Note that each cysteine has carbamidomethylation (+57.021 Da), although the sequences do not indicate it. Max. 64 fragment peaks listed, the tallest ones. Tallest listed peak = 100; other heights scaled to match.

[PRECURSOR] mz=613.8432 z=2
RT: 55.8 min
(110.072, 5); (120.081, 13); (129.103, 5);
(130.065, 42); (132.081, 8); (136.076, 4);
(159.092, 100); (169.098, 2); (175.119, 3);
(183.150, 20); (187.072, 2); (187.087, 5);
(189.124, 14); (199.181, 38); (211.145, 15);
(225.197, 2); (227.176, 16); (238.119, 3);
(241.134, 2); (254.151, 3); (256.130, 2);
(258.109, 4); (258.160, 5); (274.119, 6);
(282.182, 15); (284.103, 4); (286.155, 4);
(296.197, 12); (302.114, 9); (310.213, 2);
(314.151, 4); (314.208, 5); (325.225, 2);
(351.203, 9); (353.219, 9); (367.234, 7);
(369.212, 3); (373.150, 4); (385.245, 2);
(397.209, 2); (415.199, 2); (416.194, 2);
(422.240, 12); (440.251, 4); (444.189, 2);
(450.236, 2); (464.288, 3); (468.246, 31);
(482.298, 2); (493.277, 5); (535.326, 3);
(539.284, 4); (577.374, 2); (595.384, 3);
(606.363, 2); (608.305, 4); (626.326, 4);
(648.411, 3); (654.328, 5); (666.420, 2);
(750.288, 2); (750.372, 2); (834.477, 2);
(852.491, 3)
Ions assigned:
mz,ion
189.124,y2
227.176,b2
314.208,b3
385.245,b4
482.298,b5
595.384,b6
666.420,b7
852.491,b9
296.197,b3-H2O
367.234,b4-H2O
464.288,b5-H2O
577.374,b6-H2O
648.411,b7-H2O
834.477,b9-H2O
199.181,a2
169.098,internal-AP
183.150,internal-PI-CO
187.072,internal-AD
211.145,internal-PI
238.119,internal-SAP-H2O
256.130,internal-SAP
258.109,internal-AAD
258.160,internal-WV-CO
274.119,internal-DW-CO
282.182,internal-API
286.155,internal-WV
302.114,internal-DW
353.219,internal-APIA
369.212,internal-LSAP
373.150,internal-ADW
444.189,internal-AADW
468.246,internal-PIAAD
654.328,internal-PIAADW
159.092,imm W
Top candidate: LLSAPIAADWVA
Reliability: very high, 99%
Formula: C58H91N13O16
Error: +1.0 ppm
Matched intensity: 68%
Cleavages seen: 8 of 11
Order not fixed by the main ion series: A8-D9, V11-A12

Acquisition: Material from Macrostomum lignano was analysed. The digestion used trypsin. Instrument and fragmentation method: Q Exactive, HCD.